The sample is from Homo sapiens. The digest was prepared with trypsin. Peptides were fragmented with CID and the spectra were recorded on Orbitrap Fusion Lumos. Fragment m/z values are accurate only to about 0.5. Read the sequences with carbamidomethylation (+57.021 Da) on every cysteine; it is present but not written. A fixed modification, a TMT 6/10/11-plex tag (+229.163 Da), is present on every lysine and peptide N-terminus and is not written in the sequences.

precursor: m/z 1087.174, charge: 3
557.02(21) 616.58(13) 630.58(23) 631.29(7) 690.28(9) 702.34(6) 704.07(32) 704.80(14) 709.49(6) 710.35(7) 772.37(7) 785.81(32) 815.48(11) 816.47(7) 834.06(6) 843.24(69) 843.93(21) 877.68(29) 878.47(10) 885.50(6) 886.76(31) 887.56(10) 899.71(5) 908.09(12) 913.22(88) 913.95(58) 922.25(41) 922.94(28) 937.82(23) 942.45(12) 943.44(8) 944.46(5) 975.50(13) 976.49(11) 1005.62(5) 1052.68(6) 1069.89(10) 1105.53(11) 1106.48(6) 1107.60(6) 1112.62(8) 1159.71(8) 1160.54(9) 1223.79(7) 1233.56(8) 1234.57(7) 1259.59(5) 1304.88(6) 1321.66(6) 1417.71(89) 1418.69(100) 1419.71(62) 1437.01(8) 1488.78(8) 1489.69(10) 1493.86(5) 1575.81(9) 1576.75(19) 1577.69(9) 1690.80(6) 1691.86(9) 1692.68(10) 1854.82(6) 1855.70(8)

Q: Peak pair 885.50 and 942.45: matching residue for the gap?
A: Gap 56.95: glycine (G), residue mass 57.02.

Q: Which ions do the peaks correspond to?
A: {"885.50": "y7+", "942.45": "y8+ +G", "1105.53": "y9+ +Y", "1233.56": "y11+ +GA", "1417.71": "y13+ +PS", "709.49": "y13++", "1488.78": "y14+ +A", "1575.81": "y15+ +S", "1690.80": "y16+ +D", "702.34": "b5+", "815.48": "b6+ +I", "975.50": "b7+ +C", "1112.62": "b8+ +H", "557.02": "b8++", "1259.59": "b9+ +F", "630.58": "b9++", "704.07": "b10++ +F", "785.81": "b11++ +Y", "843.24": "b12++ +D", "886.76": "b13++ +S", "922.25": "b14++ +A", "1159.71": "b19++", "877.68": "b13-H2O++", "913.22": "b14-H2O++", "816.47": "b6+ isotope", "943.44": "y8+ isotope", "1106.48": "y9+ isotope", "1234.57": "y11+ isotope"}

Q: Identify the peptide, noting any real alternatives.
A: DQATGICHFFYDSAPSGAYGTMTYLTR (99%)

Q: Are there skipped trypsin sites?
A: No.